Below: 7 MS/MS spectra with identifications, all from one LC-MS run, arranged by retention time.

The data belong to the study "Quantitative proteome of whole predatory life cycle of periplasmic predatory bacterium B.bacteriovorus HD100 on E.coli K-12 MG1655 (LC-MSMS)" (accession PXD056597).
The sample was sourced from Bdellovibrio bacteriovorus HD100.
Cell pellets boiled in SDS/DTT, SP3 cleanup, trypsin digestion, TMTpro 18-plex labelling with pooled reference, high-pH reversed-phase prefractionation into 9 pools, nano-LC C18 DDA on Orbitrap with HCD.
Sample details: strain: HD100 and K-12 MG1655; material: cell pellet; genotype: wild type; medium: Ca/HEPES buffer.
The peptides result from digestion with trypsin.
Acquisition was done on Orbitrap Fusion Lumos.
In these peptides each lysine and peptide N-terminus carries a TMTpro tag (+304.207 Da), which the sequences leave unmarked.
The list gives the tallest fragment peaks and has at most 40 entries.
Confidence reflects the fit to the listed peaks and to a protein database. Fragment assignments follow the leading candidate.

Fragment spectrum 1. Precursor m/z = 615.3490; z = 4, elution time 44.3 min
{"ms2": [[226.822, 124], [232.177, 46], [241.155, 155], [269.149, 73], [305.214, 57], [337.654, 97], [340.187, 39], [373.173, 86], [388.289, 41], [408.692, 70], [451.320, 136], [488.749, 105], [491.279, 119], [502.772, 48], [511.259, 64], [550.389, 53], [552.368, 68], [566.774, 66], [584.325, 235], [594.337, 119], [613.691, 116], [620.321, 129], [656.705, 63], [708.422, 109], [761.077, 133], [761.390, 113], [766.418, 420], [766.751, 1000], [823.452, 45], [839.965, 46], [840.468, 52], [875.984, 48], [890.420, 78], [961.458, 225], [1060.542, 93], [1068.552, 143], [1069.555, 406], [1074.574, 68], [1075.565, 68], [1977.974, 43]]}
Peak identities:
y1 +K 451.320
y3 +QE 708.422
y4 +D 823.452
y10^3+ 613.691
y11^3+ +E 656.705
b2 +AD 491.279
b3 +E 620.321
b6^2+ +LRD 502.772
b10^2+ 875.984
b10^3+ 584.325
cleaved tag 305.214
Top candidate: ADELRDQAKDQEK (confidence 0.99)
PTMs: only the fixed ones
Precursor error: +1.0 ppm
Share of listed intensity explained: 21%
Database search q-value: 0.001

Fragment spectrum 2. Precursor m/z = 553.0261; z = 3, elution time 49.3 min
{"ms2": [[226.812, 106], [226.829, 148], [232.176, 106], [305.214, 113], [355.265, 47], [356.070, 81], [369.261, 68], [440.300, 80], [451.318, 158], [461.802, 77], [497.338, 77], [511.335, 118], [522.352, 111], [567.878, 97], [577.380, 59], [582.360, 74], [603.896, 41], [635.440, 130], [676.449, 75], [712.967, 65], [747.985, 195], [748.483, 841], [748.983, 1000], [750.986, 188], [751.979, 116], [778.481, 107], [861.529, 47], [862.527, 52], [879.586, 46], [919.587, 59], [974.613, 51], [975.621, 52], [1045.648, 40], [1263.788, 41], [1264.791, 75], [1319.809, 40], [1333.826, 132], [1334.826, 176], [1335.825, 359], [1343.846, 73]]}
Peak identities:
y1 +K 451.318
y2 +M 582.360
y4 +PV 778.481
b1^2+ +K 369.261
b3 +AA 879.586
b3^2+ 440.300
cleaved tag 305.214
Top candidate: KAAPVMK (confidence 0.90)
PTMs: only the fixed ones
Precursor error: -0.8 ppm
Share of listed intensity explained: 12%
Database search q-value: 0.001

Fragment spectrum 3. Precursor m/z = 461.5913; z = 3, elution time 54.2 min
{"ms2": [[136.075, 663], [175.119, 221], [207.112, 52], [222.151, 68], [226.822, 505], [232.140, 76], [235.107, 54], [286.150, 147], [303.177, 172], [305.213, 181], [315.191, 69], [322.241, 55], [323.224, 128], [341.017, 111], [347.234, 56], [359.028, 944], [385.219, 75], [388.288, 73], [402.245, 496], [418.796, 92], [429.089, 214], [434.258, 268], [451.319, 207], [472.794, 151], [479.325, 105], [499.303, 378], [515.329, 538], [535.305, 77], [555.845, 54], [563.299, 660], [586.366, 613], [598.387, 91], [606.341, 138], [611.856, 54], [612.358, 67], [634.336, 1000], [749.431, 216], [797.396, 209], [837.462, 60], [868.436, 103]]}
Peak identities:
y1 +R 175.119
y2 +Q 303.177
y3 +V 402.245
y4 +L 515.329
y5 +A 586.366
y6 +Y 749.431
b1 +E 434.258
b2 +E 563.299
b3 +A 634.336
b4 +Y 797.396
b5 +A 868.436
y2-NH3 286.150
y3-NH3 385.219
a2 535.305
a3 606.341
AY-CO internal 207.112
AY internal 235.107
Y immonium 136.075
cleaved tag 305.213
Top candidate: EEAYALVQR (confidence 0.99)
PTMs: only the fixed ones
Precursor error: -0.4 ppm
Share of listed intensity explained: 62%
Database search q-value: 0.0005

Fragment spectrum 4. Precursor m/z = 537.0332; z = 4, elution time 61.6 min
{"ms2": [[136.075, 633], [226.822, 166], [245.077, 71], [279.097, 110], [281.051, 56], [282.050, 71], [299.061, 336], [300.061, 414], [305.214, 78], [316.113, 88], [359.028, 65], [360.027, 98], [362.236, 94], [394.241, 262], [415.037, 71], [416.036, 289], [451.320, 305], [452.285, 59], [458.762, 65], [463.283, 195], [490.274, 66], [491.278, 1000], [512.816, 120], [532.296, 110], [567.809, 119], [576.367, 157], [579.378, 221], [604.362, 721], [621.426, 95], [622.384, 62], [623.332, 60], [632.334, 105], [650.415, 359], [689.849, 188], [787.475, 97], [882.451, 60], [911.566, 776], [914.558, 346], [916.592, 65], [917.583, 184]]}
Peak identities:
y1 +K 451.320
y2 +Q 579.378
y3 +A 650.415
y4 +H 787.475
y4^2+ 394.241
y5^2+ +E 458.762
y6^2+ +F 532.296
y7^2+ +A 567.809
y8^2+ +E 632.334
y9^2+ +D 689.849
b1 +G 362.236
b2 +E 491.278
b3 +I 604.362
b5 +YD 882.451
y8-H2O^2+ 623.332
a2 463.283
a3 576.367
DE internal 245.077
YD internal 279.097
DEA internal 316.113
Y immonium 136.075
cleaved tag 305.214
Top candidate: GEIYDEAFEHAQK (confidence 0.99)
PTMs: only the fixed ones
Precursor error: +0.1 ppm
Share of listed intensity explained: 60%
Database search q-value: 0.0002

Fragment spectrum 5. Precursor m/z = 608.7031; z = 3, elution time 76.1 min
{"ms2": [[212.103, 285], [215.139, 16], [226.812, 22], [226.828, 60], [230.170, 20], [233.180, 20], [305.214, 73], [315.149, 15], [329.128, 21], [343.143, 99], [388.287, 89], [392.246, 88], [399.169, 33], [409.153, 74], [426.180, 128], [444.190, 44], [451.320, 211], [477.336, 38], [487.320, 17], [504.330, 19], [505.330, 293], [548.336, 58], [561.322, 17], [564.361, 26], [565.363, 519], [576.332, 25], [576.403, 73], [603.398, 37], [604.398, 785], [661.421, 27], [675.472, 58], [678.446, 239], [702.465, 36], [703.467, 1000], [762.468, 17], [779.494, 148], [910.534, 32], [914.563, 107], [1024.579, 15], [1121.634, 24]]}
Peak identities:
y1 +K 451.320
y2 +N 565.363
y3 +L 678.446
y4 +T 779.494
y5 +M 910.534
y6 +N 1024.579
y7 +P 1121.634
y7^2+ 561.322
b1 +S 392.246
b2 +L 505.330
b3 +V 604.398
b4 +V 703.467
b6 +PN 914.563
y2-NH3 548.336
y3-NH3 661.421
y4-NH3 762.468
b2-H2O 487.320
a2 477.336
a3 576.403
a4 675.472
PN internal 212.103
TL internal 215.139
PNM internal 343.143
PNMT internal 444.190
cleaved tag 305.214
Top candidate: SLVVPNMTLNK (confidence 0.99)
PTMs: only the fixed ones
Precursor error: +2.1 ppm
Share of listed intensity explained: 87%
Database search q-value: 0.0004

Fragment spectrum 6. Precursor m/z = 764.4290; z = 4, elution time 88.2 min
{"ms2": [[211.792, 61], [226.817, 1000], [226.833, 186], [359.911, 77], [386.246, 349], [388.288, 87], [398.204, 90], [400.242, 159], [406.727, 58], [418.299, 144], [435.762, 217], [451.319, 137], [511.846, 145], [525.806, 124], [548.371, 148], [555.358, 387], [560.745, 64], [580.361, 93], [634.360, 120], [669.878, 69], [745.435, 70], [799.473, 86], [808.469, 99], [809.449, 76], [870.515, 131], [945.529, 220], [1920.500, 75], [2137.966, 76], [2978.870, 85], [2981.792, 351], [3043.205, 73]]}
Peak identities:
y1 +K 451.319
y2 +E 580.361
y4 +DL 808.469
y5 +H 945.529
y11^2+ 809.449
b1 +L 418.299
b2 +H 555.358
b4 +PF 799.473
b4^2+ 400.242
b5 +A 870.515
b5^2+ 435.762
b9^2+ 634.360
b10^2+ +A 669.878
b7-H2O^2+ 525.806
PTAQ internal 398.204
Top candidate: LHPFAPTAQAVGLIEM(+15.99)IHDLEK (confidence 0.99)
PTMs: oxidation on M16
Precursor error: -0.0 ppm
Share of listed intensity explained: 43%
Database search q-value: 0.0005

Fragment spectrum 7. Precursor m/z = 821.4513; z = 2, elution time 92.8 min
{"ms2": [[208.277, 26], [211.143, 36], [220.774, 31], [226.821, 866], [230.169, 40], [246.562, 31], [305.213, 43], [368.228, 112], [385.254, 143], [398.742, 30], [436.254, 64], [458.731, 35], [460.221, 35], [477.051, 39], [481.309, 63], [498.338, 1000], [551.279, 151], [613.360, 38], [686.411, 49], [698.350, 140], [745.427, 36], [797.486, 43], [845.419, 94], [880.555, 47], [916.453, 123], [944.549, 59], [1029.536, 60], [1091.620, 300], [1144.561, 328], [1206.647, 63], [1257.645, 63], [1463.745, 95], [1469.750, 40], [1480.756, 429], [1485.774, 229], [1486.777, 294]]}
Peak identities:
y3 +PIR 385.254
y4 +L 498.338
y5 +D 613.360
y7 +AL 797.486
y8 +F 944.549
y9 +F 1091.620
y10 +D 1206.647
b1 +M 436.254
b2 +D 551.279
b3 +F 698.350
b4 +F 845.419
b5 +A 916.453
b6 +L 1029.536
b7 +D 1144.561
b8 +L 1257.645
y3-NH3 368.228
y4-NH3 481.309
LP internal 211.143
cleaved tag 305.213
Top candidate: MDFFALDLPIR (confidence 0.99)
PTMs: only the fixed ones
Precursor error: -2.5 ppm
Share of listed intensity explained: 55%
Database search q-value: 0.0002